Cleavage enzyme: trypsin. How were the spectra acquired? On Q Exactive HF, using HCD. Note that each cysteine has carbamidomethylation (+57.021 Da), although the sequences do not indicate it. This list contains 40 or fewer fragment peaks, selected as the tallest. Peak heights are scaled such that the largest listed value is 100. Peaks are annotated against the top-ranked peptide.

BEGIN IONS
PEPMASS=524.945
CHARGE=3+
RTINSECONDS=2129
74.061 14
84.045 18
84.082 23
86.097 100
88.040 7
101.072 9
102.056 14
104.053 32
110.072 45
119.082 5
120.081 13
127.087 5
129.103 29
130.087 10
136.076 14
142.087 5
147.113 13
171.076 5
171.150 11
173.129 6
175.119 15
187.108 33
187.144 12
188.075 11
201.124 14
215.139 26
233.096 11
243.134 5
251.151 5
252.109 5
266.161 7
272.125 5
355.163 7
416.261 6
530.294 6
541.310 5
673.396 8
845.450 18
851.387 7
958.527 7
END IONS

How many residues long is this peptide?
Number of residues: 15.

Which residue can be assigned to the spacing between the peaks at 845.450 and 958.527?
A difference of 113.077 is observed; it matches leucine or isoleucine (L/I), residue mass 113.084.

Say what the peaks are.
175.12 -> y1, 416.26 -> y4, 673.40 -> y6, 845.45 -> y8, 958.53 -> y9, 530.29 -> y10++, 243.13 -> b2, 215.14 -> a2, 272.13 -> int GDV, 74.06 -> Imm-T, 84.05 -> Imm-E-H2O, 84.08 -> Imm-K-NH3, 86.10 -> Imm-L/I, 88.04 -> Imm-D, 102.06 -> Imm-E

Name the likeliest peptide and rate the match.
LEGDVTLGDKEVAAR
Probability correct: 99%
Competing matches: n/a

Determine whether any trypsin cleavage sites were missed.
Missed cleavage count: 1; located after K10.

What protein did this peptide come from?
PDZ domain-containing protein (ALPK3, A0ABI7XKR1), residues 959 to 973.